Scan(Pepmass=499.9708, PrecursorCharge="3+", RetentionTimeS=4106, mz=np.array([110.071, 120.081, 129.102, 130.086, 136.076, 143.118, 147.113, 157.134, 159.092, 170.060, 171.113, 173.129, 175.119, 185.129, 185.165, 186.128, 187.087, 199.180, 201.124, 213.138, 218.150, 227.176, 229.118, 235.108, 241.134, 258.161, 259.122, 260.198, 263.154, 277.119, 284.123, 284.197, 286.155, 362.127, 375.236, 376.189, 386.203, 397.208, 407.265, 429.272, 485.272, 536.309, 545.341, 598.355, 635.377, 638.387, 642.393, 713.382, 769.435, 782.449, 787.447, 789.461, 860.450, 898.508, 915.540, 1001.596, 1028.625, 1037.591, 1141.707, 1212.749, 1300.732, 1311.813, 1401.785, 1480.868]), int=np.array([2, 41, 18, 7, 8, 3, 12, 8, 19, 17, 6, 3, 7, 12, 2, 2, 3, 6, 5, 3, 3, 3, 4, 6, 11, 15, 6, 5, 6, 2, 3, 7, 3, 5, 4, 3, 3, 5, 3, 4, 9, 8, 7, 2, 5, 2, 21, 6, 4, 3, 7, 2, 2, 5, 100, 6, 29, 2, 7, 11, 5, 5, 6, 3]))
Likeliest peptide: WVALLPVRPFTAK
How sure: near certain
Close rivals: none
Mods: none
Elemental formula: C74H116N18O15
Intensity explained: 60%
Bond coverage: 7 of 12
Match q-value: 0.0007
Measured neutral mass: 1496.891 Da
Labelled peaks: 120.081 = imm(F), 129.102 = y1-H2O, 130.086 = y1-NH3, 143.118 = internal-VA-CO, 147.113 = y1, 157.134 = internal-AL-CO, 159.092 = imm(W), 171.113 = internal-VA, 185.129 = internal-AL, 199.180 = internal-LL-CO, 201.124 = y2-NH3, 218.150 = y2, 227.176 = internal-LL, 258.161 = a2, 284.197 = internal-VAL, 286.155 = b2, 898.508 = y8-NH3, 915.540 = y8, 1028.625 = y9, 1141.707 = y10, 1212.749 = y11, 1311.813 = y12
Apparently also in the isolation window: KQEVIDFVEFIK (3+), giving 260.198 = y2, 386.203 = b3, 407.265 = y3, 485.272 = b4, 536.309 = y4, 598.355 = b5, 635.377 = y5, 713.382 = b6, 782.449 = y6, 860.450 = b7

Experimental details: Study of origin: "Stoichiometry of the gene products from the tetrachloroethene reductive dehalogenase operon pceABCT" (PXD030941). Proteins were subjected to digestion with trypsin. The instrument was Orbitrap Exploris 480.